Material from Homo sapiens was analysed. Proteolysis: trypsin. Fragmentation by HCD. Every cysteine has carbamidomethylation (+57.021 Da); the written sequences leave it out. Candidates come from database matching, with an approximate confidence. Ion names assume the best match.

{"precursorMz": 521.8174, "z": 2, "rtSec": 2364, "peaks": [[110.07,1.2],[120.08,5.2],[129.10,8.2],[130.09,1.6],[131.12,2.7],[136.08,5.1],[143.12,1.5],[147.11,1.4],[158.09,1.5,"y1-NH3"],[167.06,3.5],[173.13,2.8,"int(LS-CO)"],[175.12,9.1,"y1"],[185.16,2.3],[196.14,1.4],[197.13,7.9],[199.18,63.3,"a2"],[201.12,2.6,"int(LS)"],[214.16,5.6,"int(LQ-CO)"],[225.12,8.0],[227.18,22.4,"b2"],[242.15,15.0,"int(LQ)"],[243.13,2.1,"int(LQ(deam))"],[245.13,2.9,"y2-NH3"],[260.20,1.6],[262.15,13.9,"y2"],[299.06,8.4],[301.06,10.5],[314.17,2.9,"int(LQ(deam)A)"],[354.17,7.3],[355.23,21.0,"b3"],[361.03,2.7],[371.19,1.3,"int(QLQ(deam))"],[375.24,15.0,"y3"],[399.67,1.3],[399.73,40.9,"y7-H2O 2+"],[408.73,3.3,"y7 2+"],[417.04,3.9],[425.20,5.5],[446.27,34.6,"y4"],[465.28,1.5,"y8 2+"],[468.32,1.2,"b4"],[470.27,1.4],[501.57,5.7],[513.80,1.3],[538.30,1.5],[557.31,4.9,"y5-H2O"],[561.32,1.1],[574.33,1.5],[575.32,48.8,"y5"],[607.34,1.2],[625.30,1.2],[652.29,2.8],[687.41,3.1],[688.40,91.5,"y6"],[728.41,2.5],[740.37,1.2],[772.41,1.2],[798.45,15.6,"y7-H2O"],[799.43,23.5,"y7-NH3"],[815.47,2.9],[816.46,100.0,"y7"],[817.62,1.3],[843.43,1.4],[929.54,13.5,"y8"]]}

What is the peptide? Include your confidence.
LLQLQ(deam)ALSR (confident, 99%)